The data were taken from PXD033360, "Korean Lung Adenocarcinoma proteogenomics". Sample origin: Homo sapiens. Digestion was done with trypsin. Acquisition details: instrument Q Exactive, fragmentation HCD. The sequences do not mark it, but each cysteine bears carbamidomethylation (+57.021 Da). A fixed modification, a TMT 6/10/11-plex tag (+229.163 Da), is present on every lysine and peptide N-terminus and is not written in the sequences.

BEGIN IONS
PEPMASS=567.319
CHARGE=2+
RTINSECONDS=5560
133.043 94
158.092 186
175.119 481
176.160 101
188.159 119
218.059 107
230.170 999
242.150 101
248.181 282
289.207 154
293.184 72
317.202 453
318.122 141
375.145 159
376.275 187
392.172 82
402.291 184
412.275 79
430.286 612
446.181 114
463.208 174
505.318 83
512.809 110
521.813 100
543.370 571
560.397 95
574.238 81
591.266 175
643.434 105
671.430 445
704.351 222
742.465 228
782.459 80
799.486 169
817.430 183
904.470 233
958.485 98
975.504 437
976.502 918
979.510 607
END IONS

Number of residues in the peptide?
Residue count: 8.

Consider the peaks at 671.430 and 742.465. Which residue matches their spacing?
The gap equals 71.035 and corresponds to alanine (A), which has a residue mass of 71.037.

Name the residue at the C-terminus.
R = arginine.

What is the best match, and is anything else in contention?
1. SIIQAGCR: 99%

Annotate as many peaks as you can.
{"y1": 175.119, "y3": 392.172, "y4": 463.208, "y5": 591.266, "y6": 704.351, "y7": 817.430, "b1": 317.202, "b2": 430.286, "b3": 543.370, "b4": 671.430, "b5": 742.465, "b6": 799.486, "y1-NH3": 158.092, "y2-NH3": 318.122, "y3-NH3": 375.145, "y4-NH3": 446.181, "y5-NH3": 574.238, "b2-H2O": 412.275, "b6-NH3": 782.459, "a1": 289.207, "a2": 402.291, "a4": 643.434, "GC internal": 218.059, "IQ internal": 242.150, "C(cam) immonium": 133.043, "whole tag": 230.170}

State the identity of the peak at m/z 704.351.
The peak at m/z 704.351 is assigned to y6, which represents the last 6 residues (IQAGCR), charge 1+.

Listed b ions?
b1, b2, b3, b4, b5 and b6.

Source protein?
NADPH-dependent 3-demethoxyubiquinone 3-hydroxylase, mitochondrial (COQ7, Q99807), residues 201 to 208.